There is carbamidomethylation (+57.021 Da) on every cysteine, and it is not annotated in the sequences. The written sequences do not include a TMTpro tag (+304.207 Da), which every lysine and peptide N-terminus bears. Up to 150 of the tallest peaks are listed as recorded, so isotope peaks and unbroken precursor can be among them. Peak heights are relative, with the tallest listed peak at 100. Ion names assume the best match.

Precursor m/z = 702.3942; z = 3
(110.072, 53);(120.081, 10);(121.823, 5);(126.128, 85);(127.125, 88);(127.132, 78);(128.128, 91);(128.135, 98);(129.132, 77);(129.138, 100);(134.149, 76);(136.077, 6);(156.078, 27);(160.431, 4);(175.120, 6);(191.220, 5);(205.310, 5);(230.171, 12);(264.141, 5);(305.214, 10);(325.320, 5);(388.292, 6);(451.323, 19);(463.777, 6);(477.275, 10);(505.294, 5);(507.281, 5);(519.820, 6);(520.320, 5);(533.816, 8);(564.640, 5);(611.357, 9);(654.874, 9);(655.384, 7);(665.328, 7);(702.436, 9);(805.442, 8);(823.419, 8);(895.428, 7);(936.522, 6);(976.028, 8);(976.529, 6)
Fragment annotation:
  451.323 y1+
  611.357 y2+
  477.275 b5++
  533.816 b6++
  654.874 b8++
  823.419 b4-NH3+
  936.522 b5-NH3+
  136.077 immonium Y
  305.214 whole tag
  126.128 reporter
  127.125 reporter
  127.132 reporter
  128.128 reporter
  128.135 reporter
  129.132 reporter
  129.138 reporter
  134.149 reporter
Best match: RYESLLLEADCK (good, 90%)
Molecular formula: C80[13C]14H155N19[15N]4O28S
Share of listed intensity explained: 77%
Backbone bonds with an ion: 5 of 11
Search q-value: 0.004
Taxon: Mus musculus
Observed mass: 2104.161 Da

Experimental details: Organism(s): Mus musculus. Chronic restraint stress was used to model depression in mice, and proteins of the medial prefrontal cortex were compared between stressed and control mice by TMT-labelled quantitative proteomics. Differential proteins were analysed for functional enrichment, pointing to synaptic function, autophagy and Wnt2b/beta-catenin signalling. The peptides result from digestion with trypsin. The peptides were measured on Orbitrap Fusion Lumos.